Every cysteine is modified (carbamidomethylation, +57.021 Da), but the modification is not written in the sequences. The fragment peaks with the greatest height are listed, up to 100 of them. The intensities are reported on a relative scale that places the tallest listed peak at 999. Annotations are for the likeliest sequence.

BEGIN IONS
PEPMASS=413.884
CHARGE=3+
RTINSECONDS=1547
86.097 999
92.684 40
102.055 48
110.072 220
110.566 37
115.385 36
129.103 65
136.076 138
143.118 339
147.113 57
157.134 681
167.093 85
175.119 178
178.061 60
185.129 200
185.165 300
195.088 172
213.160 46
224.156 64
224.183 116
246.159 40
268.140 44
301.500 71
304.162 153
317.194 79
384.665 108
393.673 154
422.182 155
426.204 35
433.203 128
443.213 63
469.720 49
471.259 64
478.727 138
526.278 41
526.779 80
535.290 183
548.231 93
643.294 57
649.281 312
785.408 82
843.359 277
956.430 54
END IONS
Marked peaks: 175.12 (y1 +R); 304.16 (y2 +E); 433.20 (y3 +E); 548.23 (y4 +D); 649.28 (y5 +T); 393.67 (y6^2+ +H); 843.36 (y7 +G); 422.18 (y7^2+); 478.73 (y8^2+ +I); 185.13 (b2 +AL); 384.67 (y6-H2O^2+); 469.72 (y8-H2O^2+); 157.13 (a2); 167.09 (int(GH-CO)); 185.17 (int(LV-CO)); 195.09 (int(GH)); 213.16 (int(LV)); 86.10 (imm(L/I)); 102.06 (imm(E)); 110.07 (imm(H))
Candidate peptides:
#1 ALVIGHTDEER, very high
Molecular formula: C52H86N16O19
Backbone bonds with an ion: 9 of 10
Taxon: Streptomyces peucetius
Precursor neutral mass: 1238.630 Da
Order taken from the database: A1-L2

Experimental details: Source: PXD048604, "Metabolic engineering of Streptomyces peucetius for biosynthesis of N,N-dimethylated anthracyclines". The sample was sourced from Streptomyces peucetius subsp. caesius. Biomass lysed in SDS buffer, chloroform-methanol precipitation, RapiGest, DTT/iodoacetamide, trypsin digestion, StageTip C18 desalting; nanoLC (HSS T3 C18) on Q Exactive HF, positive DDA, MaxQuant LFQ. Protein cleavage by trypsin. Tandem mass spectra were obtained on Q Exactive HF by means of HCD fragmentation.